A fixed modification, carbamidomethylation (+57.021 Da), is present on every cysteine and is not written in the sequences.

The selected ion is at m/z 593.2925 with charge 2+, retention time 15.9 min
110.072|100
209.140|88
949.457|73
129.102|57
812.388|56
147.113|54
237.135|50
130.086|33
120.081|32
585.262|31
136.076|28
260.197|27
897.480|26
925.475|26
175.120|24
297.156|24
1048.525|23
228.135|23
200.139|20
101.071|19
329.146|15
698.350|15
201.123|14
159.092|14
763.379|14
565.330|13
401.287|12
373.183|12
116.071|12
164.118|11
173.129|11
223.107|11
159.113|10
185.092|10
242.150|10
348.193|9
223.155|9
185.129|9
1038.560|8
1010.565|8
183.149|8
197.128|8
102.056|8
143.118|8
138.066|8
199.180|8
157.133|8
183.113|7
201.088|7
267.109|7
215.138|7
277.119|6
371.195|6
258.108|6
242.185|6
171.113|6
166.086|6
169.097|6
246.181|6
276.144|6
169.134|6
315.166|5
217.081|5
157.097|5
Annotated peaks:
175.120	y1 +R
401.287	y3 +II
763.379	y6 +CSD
949.457	y7 +W
1048.525	y8 +V
237.135	b2 +HV
373.183	y6-H2O^2
209.140	a2
110.072	imm(H)
159.092	imm(W)
Call: HVWCSDIIR, probability 0.99
Formula: C52H80N16O14S; Calculated mass: 1184.5761 Da; Precursor mass error: -4.7 ppm; Share of listed intensity explained: 34%; Cleavages seen: 5 of 8; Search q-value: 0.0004; Source protein: E3 ubiquitin-protein ligase TOM1 (TOM1, Q03280); Location: 359-367; Taxon: Saccharomyces cerevisiae; Precursor neutral mass: 1184.570 Da

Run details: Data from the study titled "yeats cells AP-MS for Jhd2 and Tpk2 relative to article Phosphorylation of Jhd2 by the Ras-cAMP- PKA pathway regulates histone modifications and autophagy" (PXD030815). The sample material stems from Saccharomyces cerevisiae. Conditions of this sample: material: affinity-purified protein complexes from cell lysate; medium: YPD rich medium; time: grown to OD600 1.0; extract: anti-FLAG or IgG bead affinity purification, on-bead trypsin digest. The proteins underwent trypsin digestion. Precursors were fragmented using HCD; instrument: Q Exactive HF.